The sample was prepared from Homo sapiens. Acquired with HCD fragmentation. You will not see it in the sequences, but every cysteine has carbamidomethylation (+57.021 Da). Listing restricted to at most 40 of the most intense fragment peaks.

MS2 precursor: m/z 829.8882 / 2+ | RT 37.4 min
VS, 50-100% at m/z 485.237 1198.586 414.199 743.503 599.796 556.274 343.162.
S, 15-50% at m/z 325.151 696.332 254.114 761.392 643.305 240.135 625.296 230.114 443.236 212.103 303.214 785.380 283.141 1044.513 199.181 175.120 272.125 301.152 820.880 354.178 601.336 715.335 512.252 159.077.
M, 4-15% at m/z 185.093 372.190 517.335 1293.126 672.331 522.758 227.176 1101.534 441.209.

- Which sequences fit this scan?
  SAASGSPGPGEGSAGGEKR
P(correct): 99%

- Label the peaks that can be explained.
  159.077 is b2, 175.120 is y1, 212.103 is b3-H2O, 230.114 is b3, 303.214 is y2, 372.190 is int(GGEK), 522.758 is y11^2, 599.796 is y13^2, 715.335 is y16^2, 761.392 is y8, 820.880 is precursor-H2O^2, 1044.513 is y11, 1101.534 is y12, 1198.586 is y13